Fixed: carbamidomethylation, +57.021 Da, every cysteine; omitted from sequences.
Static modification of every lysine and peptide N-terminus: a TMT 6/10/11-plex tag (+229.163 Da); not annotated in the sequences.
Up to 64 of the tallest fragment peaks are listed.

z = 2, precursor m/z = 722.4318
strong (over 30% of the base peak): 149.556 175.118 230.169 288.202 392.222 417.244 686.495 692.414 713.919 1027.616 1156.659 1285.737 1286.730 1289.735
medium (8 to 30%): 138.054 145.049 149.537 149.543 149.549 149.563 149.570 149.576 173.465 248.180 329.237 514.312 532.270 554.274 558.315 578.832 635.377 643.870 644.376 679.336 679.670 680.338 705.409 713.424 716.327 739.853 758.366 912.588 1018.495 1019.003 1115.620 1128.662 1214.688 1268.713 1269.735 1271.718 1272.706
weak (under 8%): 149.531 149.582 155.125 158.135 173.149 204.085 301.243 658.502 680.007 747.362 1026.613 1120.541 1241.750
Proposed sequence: VKPEDEIR (99%)
Monoisotopic mass: 1442.8499 Da | Mass error: -0.6 ppm | Matched intensity: 49% | Bond coverage: 6 of 7 | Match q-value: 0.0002 | Protein's organism: Chaetomium thermophilum | Measured neutral mass: 1442.849 Da
Labelled peaks: 175.12: y1 | 230.17: cleaved tag | 288.20: y2 | 301.24: a1 | 329.24: b1 | 417.24: y3 | 514.31: b5²⁺ | 532.27: y4 | 558.32: y7²⁺ | 578.83: b6²⁺ | 635.38: b7²⁺ | 658.50: a2 | 686.50: b2 | 713.42: parent-H2O²⁺ | 713.92: parent-NH3²⁺ | 758.37: y6 | 912.59: b4 | 1027.62: b5 | 1115.62: y7 | 1128.66: a6 | 1156.66: b6 | 1241.75: a7 | 1269.74: b7

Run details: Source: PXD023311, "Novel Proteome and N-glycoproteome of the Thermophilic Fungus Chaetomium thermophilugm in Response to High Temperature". Biological source: Thermochaetoides thermophila. Conditions of this sample: strain: CGMCC 3.17990; material: mycelium; medium: CCM medium; time: 3 days growth; temperature: 30, 50 and 55 °C mixed in one TMT set; fraction: 9. Peptides were generated by digestion with trypsin. Fragmentation was carried out by HCD, with Q Exactive Plus as the instrument.